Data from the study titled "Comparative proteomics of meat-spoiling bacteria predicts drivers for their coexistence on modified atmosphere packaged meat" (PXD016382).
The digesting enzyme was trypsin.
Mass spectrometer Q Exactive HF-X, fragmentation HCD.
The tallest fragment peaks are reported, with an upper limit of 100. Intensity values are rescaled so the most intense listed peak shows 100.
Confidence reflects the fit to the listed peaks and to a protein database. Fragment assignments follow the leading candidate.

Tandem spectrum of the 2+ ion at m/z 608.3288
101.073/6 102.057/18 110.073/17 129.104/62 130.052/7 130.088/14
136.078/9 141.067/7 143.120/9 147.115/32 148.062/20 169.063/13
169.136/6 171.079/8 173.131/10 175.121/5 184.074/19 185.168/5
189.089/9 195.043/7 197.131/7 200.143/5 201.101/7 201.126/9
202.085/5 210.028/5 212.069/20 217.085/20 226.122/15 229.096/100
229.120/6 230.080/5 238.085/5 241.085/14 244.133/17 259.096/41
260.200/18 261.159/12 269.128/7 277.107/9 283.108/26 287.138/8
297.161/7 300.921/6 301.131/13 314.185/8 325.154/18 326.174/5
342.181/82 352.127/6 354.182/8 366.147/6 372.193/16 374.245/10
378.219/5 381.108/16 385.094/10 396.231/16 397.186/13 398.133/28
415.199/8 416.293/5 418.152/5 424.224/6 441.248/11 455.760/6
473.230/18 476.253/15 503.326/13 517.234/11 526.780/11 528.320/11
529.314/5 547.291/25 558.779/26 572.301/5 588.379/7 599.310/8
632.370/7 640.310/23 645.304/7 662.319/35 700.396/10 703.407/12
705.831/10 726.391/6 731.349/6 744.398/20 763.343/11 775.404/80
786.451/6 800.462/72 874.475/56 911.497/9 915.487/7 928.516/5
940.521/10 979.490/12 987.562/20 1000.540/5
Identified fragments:
147.115 → y1
261.159 → y2
476.253 → y4
547.291 → y5
662.319 → y6
775.404 → y7
874.475 → y8
987.562 → y9
229.096 → b2
342.181 → b3
441.248 → b4
129.104 → y1-H2O
130.088 → y1-NH3
244.133 → y2-NH3
372.193 → y3-NH3
212.069 → b2-NH3
325.154 → b3-NH3
424.224 → b4-NH3
201.101 → a2
314.185 → a3
269.128 → int. ASQ-H2O
287.138 → int. ASQ
101.073 → imm(Q)
Peptide matches:
1. NNLVIDASQNK (99%)
Modified residues: none | Precursor error: +14.4 ppm | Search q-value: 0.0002 | Neutral mass: 1214.643 Da
Likely co-fragmented peptide: EGNDMYHEM[+15.9949]AESGVLK, 3+, precursor 609.27. Ions: y2 260.200, y4 416.293, y5 503.326, y6 632.370, y7 703.407, y9 979.490